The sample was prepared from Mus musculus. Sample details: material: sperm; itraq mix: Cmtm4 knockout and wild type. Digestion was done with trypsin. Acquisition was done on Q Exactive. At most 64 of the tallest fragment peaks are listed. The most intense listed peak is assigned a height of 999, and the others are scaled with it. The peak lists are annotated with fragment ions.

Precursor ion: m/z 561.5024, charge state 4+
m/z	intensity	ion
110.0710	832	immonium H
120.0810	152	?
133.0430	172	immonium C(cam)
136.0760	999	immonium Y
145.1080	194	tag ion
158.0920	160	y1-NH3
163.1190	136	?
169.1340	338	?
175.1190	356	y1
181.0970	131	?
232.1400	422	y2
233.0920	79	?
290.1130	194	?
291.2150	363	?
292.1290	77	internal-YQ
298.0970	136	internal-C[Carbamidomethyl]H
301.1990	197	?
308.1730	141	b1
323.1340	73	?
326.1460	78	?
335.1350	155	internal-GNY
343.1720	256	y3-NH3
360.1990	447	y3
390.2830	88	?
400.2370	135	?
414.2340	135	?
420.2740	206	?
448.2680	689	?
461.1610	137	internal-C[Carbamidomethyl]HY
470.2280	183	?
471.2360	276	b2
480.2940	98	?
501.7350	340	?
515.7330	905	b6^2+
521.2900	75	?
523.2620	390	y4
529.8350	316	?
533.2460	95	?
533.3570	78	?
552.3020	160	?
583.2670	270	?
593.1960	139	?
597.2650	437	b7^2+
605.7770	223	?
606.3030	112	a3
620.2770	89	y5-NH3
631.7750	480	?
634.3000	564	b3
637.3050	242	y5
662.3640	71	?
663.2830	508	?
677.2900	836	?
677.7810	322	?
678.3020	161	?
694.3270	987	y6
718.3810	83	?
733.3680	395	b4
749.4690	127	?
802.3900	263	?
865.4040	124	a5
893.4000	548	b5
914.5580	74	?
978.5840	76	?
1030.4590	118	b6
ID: [iTRAQ4plex]-YYYVC[Carbamidomethyl]HYC[Carbamidomethyl]PVGNYQGR
Chance of being right: 0.99
Modified residues: an iTRAQ 4-plex tag on the N-terminus, carbamidomethylation on C5 and carbamidomethylation on C8 | Elemental formula: C99[13C]3H139N26[15N]O27S2 | Theoretical neutral mass: 2241.9846 Da | Mass error: -1.8 ppm | Intensity explained: 55% | Protein match: Cysteine-rich secretory protein 1 (Crisp1, Q03401)